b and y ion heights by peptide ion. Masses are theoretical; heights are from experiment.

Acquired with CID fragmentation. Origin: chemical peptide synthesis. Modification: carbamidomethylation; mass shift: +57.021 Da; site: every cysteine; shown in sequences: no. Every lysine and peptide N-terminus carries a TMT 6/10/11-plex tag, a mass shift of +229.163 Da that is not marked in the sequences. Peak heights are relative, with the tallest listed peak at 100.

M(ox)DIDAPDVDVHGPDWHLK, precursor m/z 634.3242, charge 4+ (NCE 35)
<pre>
313.7130 ... 10 y3(2+)
376.2757 ... 20 y1
377.2056 ... 4 b1
406.7527 ... 86 y4(2+)
439.9137 ... 12 y9(3+)
464.2661 ... 1 y5(2+)
478.2560 ... 4 y10(3+)
489.3598 ... 38 y2
492.2325 ... 4 b2
511.2788 ... 21 y11(3+)
512.7925 ... 7 y6(2+)
541.3032 ... 24 y7(2+)
549.6212 ... 2 y12(3+)
581.9720 ... 51 y13(3+)
605.6511 ... 43 y14(3+)
609.8327 ... 43 y8(2+)
626.4187 ... 2 y3
643.9934 ... 1 y15(3+)
659.3669 ... 10 y9(2+)
681.6881 ... 4 y16(3+)
682.6457 ... 14 b16(3+)
716.8804 ... 21 y10(2+)
720.3436 ... 30 b4
727.3452 ... 19 b11(2+)
755.8559 ... 7 b12(2+)
766.4146 ... 8 y11(2+)
791.3807 ... 29 b5
812.4980 ... 2 y4
823.9280 ... 9 y12(2+)
861.8958 ... 100 b14(2+)
872.4544 ... 26 y13(2+)
907.9730 ... 2 y14(2+)
954.9354 ... 6 b15(2+)
965.4865 ... 2 y15(2+)
1003.4604 ... 13 b7
1023.4648 ... 1 b16(2+)
1024.5778 ... 1 y6
1081.5992 ... 1 y7
1102.5288 ... 1 b8
1217.5558 ... 7 b9
1218.6581 ... 4 y8
1316.6241 ... 4 b10
1317.7266 ... 3 y9
</pre>

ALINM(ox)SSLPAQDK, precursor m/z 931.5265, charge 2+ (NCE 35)
<pre>
376.2757 ... 41 y1
414.2914 ... 18 b2
527.3754 ... 18 b3
641.4184 ... 12 b4
787.4511 ... 71 y5
788.4538 ... 29 b5
900.5352 ... 100 y6
962.5178 ... 6 b7
987.5672 ... 6 y7
1074.5992 ... 12 y8
1075.6019 ... 35 b8
1335.6776 ... 12 y10
1448.7616 ... 6 y11
1486.7773 ... 24 b12
</pre>

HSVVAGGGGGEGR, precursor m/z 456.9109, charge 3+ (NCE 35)
<pre>
175.1190 ... 2 y1
232.1404 ... 4 y2
266.6273 ... 4 y6(2+)
277.1684 ... 17 b3(2+)
295.1381 ... 7 y7(2+)
323.6488 ... 11 y8(2+)
326.7026 ... 88 b4(2+)
359.1674 ... 30 y9(2+)
361.1830 ... 5 y3
362.2212 ... 100 b5(2+)
367.2291 ... 3 b1
390.7319 ... 70 b6(2+)
408.7016 ... 33 y10(2+)
418.2045 ... 12 y4
419.2426 ... 55 b7(2+)
475.2259 ... 19 y5
476.2641 ... 21 b9(2+)
504.7748 ... 5 b10(2+)
532.2474 ... 28 y6
553.3296 ... 35 b3
569.2961 ... 6 b11(2+)
589.2689 ... 43 y7
597.8069 ... 2 b12(2+)
646.2903 ... 70 y8
652.3979 ... 21 b4
717.3275 ... 29 y9
723.4351 ... 8 b5
780.4565 ... 3 b6
816.3959 ... 6 y10
</pre>